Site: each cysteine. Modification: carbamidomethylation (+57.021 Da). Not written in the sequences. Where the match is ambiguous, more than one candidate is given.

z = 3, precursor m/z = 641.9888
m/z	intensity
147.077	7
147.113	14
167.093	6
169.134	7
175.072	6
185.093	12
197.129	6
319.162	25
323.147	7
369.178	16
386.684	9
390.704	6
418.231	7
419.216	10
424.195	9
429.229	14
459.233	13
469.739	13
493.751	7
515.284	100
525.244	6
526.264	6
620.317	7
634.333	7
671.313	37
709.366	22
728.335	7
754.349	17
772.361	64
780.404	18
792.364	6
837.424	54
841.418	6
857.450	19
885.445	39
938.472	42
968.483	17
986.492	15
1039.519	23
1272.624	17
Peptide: SSQRPDTLTTGAGHPVGDK (firm, 99%)
Modifications: none
Formula: C79H130N26O30
Calculated mass: 1922.9446 Da
Intensity explained: 89%
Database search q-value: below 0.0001
Source protein: Catalase (cat, A0A8C4IF59)
Position in protein: 20-38
Order taken from the database: Q3-R4, P5-D6, G17-D18
Matched peaks:
147.077,a2
147.113,y1
169.134,int. PV-28
175.072,b2
197.129,int. PV
319.162,y3
323.147,int. GAGH
369.178,int. PVGD
386.684,b7(2+)
390.704,y8(2+)
418.231,y4
419.216,y9(2+)
459.233,b4
469.739,y10(2+)
493.751,b9(2+)
515.284,y5
634.333,y6-18
671.313,b6
709.366,y7
754.349,b7-18
772.361,b7
780.404,y8
837.424,y9
857.450,a8
885.445,b8
938.472,y10
968.483,b9-18
986.492,b9
1039.519,y11
1272.624,b13

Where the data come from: Organism: Dicentrarchus labrax. Sample conditions: material: liver; time: 85 days of feeding. Digestion of the proteins employed trypsin. The measurements were made on Q Exactive.